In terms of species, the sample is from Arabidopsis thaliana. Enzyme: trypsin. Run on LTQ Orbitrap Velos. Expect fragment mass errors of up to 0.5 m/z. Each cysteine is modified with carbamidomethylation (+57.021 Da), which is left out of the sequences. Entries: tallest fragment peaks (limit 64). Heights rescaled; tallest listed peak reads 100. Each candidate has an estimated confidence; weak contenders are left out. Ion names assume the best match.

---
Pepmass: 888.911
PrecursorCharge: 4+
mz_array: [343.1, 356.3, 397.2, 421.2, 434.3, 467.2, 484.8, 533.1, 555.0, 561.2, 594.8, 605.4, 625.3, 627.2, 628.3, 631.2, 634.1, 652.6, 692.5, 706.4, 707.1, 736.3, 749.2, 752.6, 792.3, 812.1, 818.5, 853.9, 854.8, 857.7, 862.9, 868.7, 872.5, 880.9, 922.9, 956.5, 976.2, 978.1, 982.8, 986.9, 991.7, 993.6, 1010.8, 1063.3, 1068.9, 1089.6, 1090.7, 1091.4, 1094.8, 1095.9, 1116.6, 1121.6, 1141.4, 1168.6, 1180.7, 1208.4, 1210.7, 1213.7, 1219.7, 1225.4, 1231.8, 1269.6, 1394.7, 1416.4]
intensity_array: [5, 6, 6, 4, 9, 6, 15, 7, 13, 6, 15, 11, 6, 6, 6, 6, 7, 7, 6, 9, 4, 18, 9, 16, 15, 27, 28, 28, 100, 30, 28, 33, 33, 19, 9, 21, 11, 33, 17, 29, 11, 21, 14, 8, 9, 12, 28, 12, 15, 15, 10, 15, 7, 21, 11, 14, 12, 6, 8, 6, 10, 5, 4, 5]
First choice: not identified
Measured neutral mass: 3551.615 Da